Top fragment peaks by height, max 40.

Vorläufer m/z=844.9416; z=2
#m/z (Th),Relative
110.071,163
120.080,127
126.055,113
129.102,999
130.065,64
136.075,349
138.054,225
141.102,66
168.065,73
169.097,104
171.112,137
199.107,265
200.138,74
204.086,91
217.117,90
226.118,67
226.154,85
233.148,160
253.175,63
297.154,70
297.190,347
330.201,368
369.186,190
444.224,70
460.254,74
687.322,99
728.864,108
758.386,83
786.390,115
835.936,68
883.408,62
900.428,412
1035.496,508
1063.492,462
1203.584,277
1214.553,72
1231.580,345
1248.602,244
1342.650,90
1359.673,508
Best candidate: RPDNGFVNYPAKPTL - 0.99
PTMs: none; Chemical formula: C77H117N21O22; Calculated mass: 1687.8682 Da; Mass error: +0.3 ppm; Matched intensity: 70%; Source protein: Beta-2-glycoprotein 1 (APOH, P02749); Location: 210-224; Order not shown by the fragments: R1-D3, N4-F6, P10-A11, T14-L15
Labelled peaks: 233.148 is y2, 330.201 is y3, 369.186 is b3, 687.322 is b6, 786.390 is b7, 900.428 is b8, 1063.492 is b9, 1231.580 is b11, 1359.673 is b12, 728.864 is b13(2+), 883.408 is b8-NH3, 1214.553 is b11-NH3, 1342.650 is b12-NH3, 758.386 is a7, 1035.496 is a9, 1203.584 is a11, 835.936 is p-H2O(2+), 141.102 is int. PA-CO, 169.097 is int. PA, 171.112 is int. PT-CO, 199.107 is int. PT, 200.138 is int. AK, 226.154 is int. KP, 297.190 is int. PAK, 460.254 is int. YPAK, 120.080 is immonium F, 136.075 is immonium Y

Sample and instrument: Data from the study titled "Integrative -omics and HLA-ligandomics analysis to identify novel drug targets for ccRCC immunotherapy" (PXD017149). The sample was obtained from Homo sapiens. Sample details: material: tumor tissue; clinical group: clear cell renal cell carcinoma; extract: HLA class II peptides (Tü39 and L243 immunoprecipitation). Keep in mind that nobody digested this sample with a protease before measuring it. Instrument used: LTQ Orbitrap. Fragmentation used: HCD.